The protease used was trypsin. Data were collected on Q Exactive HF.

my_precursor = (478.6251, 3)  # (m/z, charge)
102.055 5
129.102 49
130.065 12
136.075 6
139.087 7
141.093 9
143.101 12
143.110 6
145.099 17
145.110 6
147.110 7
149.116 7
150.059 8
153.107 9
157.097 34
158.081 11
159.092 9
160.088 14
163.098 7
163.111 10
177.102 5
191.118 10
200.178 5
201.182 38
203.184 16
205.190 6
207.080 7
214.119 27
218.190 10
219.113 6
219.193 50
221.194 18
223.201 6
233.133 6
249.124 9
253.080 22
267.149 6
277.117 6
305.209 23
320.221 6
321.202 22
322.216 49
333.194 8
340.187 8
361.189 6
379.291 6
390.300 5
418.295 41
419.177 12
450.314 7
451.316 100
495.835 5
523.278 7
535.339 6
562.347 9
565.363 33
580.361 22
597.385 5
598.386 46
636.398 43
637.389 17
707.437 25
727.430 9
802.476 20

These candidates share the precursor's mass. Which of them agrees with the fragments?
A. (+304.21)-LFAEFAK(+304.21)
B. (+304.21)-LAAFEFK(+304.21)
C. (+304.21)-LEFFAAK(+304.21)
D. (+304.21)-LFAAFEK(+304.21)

Answer: D
Matched ions (b and y): 4 for A, 5 for B, 2 for C and 7 for D.

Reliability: 0.99
Ion assignments: 102.055 -> immonium E, 305.209 -> whole tag, 390.300 -> a1, 418.295 -> b1, 451.316 -> y1, 562.347 -> y2-H2O, 565.363 -> b2, 580.361 -> y2, 636.398 -> b3, 707.437 -> b4, 727.430 -> y3